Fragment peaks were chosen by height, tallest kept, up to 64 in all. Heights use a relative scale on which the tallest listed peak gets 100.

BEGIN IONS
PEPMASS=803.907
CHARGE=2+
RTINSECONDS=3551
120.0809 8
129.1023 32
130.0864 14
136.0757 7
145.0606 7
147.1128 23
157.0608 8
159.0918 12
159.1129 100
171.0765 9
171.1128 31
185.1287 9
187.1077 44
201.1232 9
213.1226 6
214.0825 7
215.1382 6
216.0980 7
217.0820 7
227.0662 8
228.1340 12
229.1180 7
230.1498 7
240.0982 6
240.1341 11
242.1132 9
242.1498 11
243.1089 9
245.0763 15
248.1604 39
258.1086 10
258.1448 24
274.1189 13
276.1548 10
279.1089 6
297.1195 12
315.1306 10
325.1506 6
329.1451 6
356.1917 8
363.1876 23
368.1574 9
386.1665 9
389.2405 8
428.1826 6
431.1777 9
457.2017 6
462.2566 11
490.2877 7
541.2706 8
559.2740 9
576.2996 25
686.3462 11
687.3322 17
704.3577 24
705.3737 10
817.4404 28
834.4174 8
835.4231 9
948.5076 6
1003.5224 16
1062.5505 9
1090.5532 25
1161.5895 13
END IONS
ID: IGSSTASWIQNVDTK
Conf.: 99%
Explained intensity: 52%; Neutral mass: 1605.799 Da
Peak annotations:
129.1023 → y1-H2O
130.0864 → y1-NH3
145.0606 → internal GS
147.1128 → y1
159.0918 → imm(W)
171.1128 → b2
217.0820 → internal DT
230.1498 → a3
240.1341 → b3-H2O
242.1498 → internal IQ
243.1089 → internal QN
248.1604 → y2
258.1448 → b3
274.1189 → internal SW
329.1451 → internal NVD
356.1917 → internal IQN
363.1876 → y3
457.2017 → internal QNVD
462.2566 → y4
559.2740 → y5-NH3
576.2996 → y5
686.3462 → y6-H2O
687.3322 → y6-NH3
704.3577 → y6
817.4404 → y7
1003.5224 → y8
1090.5532 → y9
1161.5895 → y10

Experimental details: The protein sample was treated with trypsin for digestion. Instrument of acquisition: Q Exactive.